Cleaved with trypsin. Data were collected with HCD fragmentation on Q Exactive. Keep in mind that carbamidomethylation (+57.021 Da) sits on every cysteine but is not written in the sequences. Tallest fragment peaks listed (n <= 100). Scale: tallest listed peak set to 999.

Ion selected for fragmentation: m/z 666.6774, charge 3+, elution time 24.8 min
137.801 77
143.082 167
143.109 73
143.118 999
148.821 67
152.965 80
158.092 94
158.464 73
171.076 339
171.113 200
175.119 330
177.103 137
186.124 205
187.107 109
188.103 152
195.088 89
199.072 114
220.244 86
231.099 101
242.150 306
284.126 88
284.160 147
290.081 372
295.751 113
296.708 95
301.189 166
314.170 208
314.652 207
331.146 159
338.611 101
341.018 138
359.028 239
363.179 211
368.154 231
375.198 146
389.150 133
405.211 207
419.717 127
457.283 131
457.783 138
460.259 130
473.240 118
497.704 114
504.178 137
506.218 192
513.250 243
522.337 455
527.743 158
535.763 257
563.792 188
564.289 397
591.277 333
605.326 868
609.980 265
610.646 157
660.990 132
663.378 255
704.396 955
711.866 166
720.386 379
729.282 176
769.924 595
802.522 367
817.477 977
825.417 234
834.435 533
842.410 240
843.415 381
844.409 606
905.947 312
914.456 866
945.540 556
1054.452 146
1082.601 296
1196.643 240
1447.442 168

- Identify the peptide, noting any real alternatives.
  * GICEVDKNHQLVSITER 99%

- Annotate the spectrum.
  175.119	y(1)
405.211	y(3)
605.326	y(5)
704.396	y(6)
817.477	y(7)
945.540	y(8)
1082.601	y(9)
1196.643	y(10)
720.386	y(12) 2+
769.924	y(13) 2+
834.435	y(14) 2+
914.456	y(15) 2+
171.113	b(2)
331.146	b(3)
591.277	b(10) 2+
158.092	y(1)-NH3
711.866	y(12)-NH3 2+
905.947	y(15)-NH3 2+
143.118	a(2)
660.990	prec-NH3 3+
187.107	internal VS
231.099	internal TE
242.150	internal QL
290.081	internal CE
389.150	internal CEV
504.178	internal CEVD

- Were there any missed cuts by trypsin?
  After K7; 1 in total.

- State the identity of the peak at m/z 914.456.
  The peak at m/z 914.456 belongs to y(15) 2+, i.e. the last 15 residues (CEVDKNHQLVSITER), charge 2+.

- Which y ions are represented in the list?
  y1, y3, y5, y6, y7, y8, y9, y10, y12, y13, y14 and y15.

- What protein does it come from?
  Nucleotidyl transferase domain-containing protein (ANACAC_00819, B0MB92, Anaerostipes caccae), residues 168 to 184.